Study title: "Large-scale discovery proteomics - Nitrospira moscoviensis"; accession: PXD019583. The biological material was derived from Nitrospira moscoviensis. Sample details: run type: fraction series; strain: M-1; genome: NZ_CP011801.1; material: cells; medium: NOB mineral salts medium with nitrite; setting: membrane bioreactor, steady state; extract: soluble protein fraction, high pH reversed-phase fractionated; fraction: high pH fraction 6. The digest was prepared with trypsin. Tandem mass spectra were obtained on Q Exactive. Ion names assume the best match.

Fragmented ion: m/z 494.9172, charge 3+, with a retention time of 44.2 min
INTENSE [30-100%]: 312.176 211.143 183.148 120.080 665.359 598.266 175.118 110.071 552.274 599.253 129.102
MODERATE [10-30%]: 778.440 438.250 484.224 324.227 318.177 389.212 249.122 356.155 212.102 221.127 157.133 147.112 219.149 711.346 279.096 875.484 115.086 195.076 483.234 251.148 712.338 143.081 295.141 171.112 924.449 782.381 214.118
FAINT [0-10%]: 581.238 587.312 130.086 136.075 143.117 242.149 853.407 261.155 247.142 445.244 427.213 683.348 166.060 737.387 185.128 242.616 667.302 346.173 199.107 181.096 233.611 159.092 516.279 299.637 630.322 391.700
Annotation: {"y2": 312.176, "imm. F": 120.080, "y5": 598.266, "y1": 175.118, "imm. H": 110.071, "y4": 484.224, "internal-FVA": 318.177, "b2": 212.102, "y6": 711.346, "b2-NH3": 195.076, "b3-H2O": 295.141, "y9": 924.449, "y7": 782.381, "internal-AAA": 214.118, "y5-NH3": 581.238, "internal-PTFVAA": 587.312, "internal-VAA": 242.149, "internal-PTFV": 445.244, "b7-H2O": 683.348, "y4^2": 242.616, "internal-PTF": 346.173, "internal-PTFVA": 516.279, "y5^2": 299.637, "b6": 630.322, "y7^2": 391.700}
Peptide call: NPTFVAAALNGN[Deamidated]HR, probability 90% / NPTFVAAALN[Deamidated]GNHR, probability 5%
PTMs: deamidation on N12 | Chemical formula: C64H99N21O20 | Calculated mass: 1481.7375 Da | Intensity explained: 41% | Backbone bonds with an ion: 9 of 13 | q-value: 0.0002 | Measured neutral mass: 1481.730 Da | Residues the ladder does not order: N1-P2, T3-V5, G11-N12